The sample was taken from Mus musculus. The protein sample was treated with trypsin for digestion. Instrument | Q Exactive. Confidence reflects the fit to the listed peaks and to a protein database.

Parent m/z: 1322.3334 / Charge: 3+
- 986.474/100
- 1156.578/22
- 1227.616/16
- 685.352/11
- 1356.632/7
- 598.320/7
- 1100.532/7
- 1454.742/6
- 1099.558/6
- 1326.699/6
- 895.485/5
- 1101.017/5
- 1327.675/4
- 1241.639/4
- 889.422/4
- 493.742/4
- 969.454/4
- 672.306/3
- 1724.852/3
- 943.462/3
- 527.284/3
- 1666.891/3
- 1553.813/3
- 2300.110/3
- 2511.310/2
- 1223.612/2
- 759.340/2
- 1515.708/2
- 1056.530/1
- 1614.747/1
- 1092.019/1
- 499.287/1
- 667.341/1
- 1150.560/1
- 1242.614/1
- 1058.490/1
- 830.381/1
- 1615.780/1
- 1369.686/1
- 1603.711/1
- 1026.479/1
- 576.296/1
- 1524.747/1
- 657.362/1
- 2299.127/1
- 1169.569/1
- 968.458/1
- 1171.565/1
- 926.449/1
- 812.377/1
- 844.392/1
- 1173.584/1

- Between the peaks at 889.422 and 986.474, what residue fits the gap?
  The match is proline (P): gap 97.052, residue mass 97.053.

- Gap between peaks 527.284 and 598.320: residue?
  The gap comes to 71.036. The residue that fits is alanine (A), residue mass 71.037.

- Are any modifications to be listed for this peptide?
  Reportable modification: yes; carbamidomethylation on C10 and carbamidomethylation on C35.

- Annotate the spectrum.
  576.296 -> y4, 889.422 -> y7, 986.474 -> y8, 493.742 -> y8^2, 1099.558 -> y9, 1156.578 -> y10, 1227.616 -> y11, 1326.699 -> y12, 1454.742 -> y13, 1553.813 -> y14, 1666.891 -> y15, 527.284 -> b5, 598.320 -> b6, 685.352 -> b7, 895.485 -> b9, 1241.639 -> b12, 1356.632 -> b13, 1524.747 -> b15, 1724.852 -> b17, 2299.127 -> b22, 968.458 -> y8-H2O, 969.454 -> y8-NH3, 667.341 -> b7-H2O, 1223.612 -> b12-H2O, 499.287 -> a5, 657.362 -> a7, 672.306 -> internal PIC[Carbamidomethyl]SVD, 2300.110 -> b22 iso1

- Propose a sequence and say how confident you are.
  GLQDLASPIC[Carbamidomethyl]SVDPATVETNMVLVQVAGLPPSELC[Carbamidomethyl]QR (almost certain)

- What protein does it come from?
  L-threonine aldolase (Tha1, Q6XPS7), residues 307 to 343.

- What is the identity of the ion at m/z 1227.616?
  The peak at m/z 1227.616 belongs to y11, i.e. the last 11 residues (AGLPPSELCQR), charge 1+.